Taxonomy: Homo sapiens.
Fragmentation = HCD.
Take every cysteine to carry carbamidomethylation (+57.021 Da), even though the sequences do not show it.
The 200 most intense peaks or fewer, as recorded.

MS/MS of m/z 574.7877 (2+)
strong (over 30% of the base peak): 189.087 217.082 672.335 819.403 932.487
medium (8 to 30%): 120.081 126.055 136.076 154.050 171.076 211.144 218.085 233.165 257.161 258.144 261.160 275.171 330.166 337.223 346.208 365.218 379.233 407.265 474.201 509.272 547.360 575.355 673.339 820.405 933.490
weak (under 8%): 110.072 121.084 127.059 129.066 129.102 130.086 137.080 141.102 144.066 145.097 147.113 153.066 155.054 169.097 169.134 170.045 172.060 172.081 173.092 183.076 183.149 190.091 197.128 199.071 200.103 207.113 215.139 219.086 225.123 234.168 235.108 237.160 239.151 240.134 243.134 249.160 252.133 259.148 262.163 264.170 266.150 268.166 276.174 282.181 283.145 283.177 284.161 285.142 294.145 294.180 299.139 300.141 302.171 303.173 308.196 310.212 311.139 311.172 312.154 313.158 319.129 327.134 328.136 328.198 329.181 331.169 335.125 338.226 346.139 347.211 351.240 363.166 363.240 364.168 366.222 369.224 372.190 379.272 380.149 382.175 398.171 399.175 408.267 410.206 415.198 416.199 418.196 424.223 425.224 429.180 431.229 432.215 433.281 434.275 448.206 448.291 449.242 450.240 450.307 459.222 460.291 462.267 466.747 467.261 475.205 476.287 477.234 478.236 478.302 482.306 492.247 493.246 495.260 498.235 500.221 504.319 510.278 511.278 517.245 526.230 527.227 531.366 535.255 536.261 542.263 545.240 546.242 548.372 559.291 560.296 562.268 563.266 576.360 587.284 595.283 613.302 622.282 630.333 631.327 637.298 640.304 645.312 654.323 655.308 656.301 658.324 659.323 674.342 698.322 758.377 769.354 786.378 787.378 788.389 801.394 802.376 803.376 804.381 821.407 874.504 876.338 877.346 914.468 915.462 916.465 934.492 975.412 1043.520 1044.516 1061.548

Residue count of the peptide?
Number of residues: 9.

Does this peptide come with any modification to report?
No, none.

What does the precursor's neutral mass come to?
M = (m/z − 1.00728) × 2 = 1147.561 Da.

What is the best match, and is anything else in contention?
SELFYYAQK, very strong, 99%

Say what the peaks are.
120.081: imm(F); 121.084: imm(F) iso1; 129.102: y1-18; 130.086: y1-17; 136.076: imm(Y); 137.080: imm(Y) iso1; 147.113: y1; 189.087: a2; 190.091: a2 iso1; 199.071: b2-18; 200.103: int(AQ); 207.113: int(YA-28); 215.139: int(EL-28); 217.082: b2; 218.085: b2 iso1; 219.086: b2 iso2; 225.123: int(EL-18); 233.165: int(LF-28); 234.168: int(LF-28) iso1; 235.108: int(YA); 243.134: int(EL); 257.161: y2-18; 258.144: y2-17; 259.148: y2-17 iso1; 261.160: int(LF); 262.163: int(LF) iso1; 275.171: y2; 276.174: y2 iso1; 283.145: int(FY-28); 299.139: int(YY-28); 300.141: int(YY-28) iso1; 302.171: a3; 303.173: a3 iso1; 311.139: int(FY); 312.154: b3-18; 313.158: b3-18 iso1; 327.134: int(YY); 328.136: int(YY) iso1; 328.198: y3-18; 329.181: y3-17; 330.166: b3; 331.169: b3 iso1; 346.208: y3; 347.211: y3 iso1; 363.166: int(YAQ); 364.168: int(YAQ) iso1; 398.171: int(YYA); 399.175: int(YYA) iso1; 410.206: y6^2; 424.223: int(LFY); 425.224: int(LFY) iso1; 449.242: a4; 459.222: b4-18; 466.747: y7^2; 474.201: int(FYY); 475.205: int(FYY) iso1; 477.234: b4; 478.236: b4 iso1; 492.247: y4-17; 509.272: y4; 510.278: y4 iso1; 511.278: y4 iso2; 526.230: int(YYAQ); 545.240: int(FYYA); 546.242: int(FYYA) iso1; 587.284: int(LFYY); 622.282: b5-18; 655.308: y5-17; 672.335: y5; 673.339: y5 iso1; 674.342: y5 iso2; 802.376: y6-17; 803.376: y6-17 iso1; 804.381: y6-17 iso2; 819.403: y6; 820.405: y6 iso1; 821.407: y6 iso2; 915.462: y7-17; 916.465: y7-17 iso1; 932.487: y7; 933.490: y7 iso1; 934.492: y7 iso2; 1043.520: y8-18; 1044.516: y8-18 iso1

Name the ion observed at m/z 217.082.
That peak, m/z 217.082, is b2: the first 2 residues (SE), charge 1+.

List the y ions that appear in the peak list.
y1, y2, y3, y4, y5, y6 and y7.